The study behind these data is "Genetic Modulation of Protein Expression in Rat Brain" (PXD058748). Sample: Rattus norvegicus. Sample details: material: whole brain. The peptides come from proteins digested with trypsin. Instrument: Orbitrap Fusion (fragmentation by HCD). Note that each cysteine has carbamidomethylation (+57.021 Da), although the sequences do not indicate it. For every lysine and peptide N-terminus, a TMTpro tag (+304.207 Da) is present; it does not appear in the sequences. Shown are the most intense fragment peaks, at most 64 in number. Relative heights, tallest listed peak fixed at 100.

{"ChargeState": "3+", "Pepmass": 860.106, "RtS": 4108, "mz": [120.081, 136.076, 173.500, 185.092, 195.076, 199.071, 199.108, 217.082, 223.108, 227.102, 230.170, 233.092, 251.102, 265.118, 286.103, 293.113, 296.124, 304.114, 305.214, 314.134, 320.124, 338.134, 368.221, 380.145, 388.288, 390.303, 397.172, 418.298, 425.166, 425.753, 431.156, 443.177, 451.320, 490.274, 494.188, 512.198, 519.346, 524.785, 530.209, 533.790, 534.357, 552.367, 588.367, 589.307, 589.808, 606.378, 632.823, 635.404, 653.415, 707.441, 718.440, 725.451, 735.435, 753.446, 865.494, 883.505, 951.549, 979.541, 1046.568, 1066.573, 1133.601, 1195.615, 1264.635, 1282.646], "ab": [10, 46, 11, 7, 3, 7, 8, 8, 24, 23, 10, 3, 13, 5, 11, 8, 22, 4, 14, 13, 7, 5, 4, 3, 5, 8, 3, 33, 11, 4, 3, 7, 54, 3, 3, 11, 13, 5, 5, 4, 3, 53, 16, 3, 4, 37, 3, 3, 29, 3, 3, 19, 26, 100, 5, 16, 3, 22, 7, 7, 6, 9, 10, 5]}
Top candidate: ITSFPESESYSYETTTK (almost certain)
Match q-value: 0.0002
Protein: Microtubule-associated protein 1B (Map1b, P15205)
Residues: 2007-2023
Neutral mass: 2577.296 Da
Order taken from the database: P5-E6, E13-T14
Assigned peaks:
| m/z | ion |
|---|---|
| 120.081 | Imm-F |
| 136.076 | Imm-Y |
| 199.071 | internal ES-18 |
| 199.108 | internal PE-28 |
| 217.082 | internal ES |
| 223.108 | internal SY-28 |
| 227.102 | internal PE |
| 233.092 | internal SY-18 |
| 251.102 | internal SY |
| 265.118 | internal YE-28 |
| 286.103 | internal SES-18 |
| 293.113 | internal YE |
| 296.124 | internal PES-18 |
| 304.114 | internal SES |
| 305.214 | cleaved tag |
| 314.134 | internal PES |
| 320.124 | internal SYS-18 |
| 338.134 | internal SYS |
| 380.145 | internal ESY |
| 390.303 | a1 |
| 418.298 | b1 |
| 443.177 | internal PESE |
| 451.320 | y1 |
| 519.346 | b2 |
| 530.209 | internal PESES |
| 534.357 | y2-18 |
| 552.367 | y2 |
| 588.367 | b3-18 |
| 606.378 | b3 |
| 635.404 | y3-18 |
| 653.415 | y3 |
| 725.451 | a4 |
| 735.435 | b4-18 |
| 753.446 | b4 |
| 865.494 | y5-18 |
| 883.505 | y5 |
| 951.549 | a6 |
| 979.541 | b6 |
| 1046.568 | y6 |
| 1066.573 | b7 |
| 1133.601 | y7 |
| 1195.615 | b8 |
| 1264.635 | b9-18 |
| 1282.646 | b9 |